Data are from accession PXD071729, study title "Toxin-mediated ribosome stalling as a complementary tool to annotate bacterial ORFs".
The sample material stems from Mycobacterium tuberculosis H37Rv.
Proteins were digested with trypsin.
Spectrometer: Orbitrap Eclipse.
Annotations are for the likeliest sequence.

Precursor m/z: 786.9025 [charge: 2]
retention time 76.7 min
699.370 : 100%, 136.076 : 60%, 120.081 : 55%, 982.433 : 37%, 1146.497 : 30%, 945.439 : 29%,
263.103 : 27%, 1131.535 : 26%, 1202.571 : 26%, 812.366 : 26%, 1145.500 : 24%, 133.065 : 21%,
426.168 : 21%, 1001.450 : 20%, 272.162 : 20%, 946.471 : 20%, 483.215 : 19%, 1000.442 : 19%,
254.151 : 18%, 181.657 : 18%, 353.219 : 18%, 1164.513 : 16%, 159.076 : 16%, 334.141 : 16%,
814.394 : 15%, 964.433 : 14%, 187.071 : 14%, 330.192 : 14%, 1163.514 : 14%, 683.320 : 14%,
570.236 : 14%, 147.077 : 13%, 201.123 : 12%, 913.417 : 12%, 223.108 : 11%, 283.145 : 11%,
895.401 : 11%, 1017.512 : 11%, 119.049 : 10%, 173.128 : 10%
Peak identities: y7 (699.370), y9 (945.439), y11 (1131.535), y12 (1202.571), b3 (272.162), b3-H2O (254.151), b4-H2O (353.219), y8 (814.394)
Putative peptide: AVTVASVMDPGPSVDK (high)
Modified residues: none
Precursor mass error: +2.5 ppm
Share of listed intensity explained: 29%
Cleavages seen: 6 of 15
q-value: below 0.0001
Organism: Mycobacterium tuberculosis
Observed mass: 1571.790 Da
Stretches of unproven order: A1-T3, S6-V7, P10-K16
Probably co-isolated: AVHDM(+15.99)LETSYFDAG, 2+, precursor 786.34. Ions: y2 (147.077), b5 (570.236), b6 (683.320), b7 (812.366), b9 (1000.442), b10 (1163.514)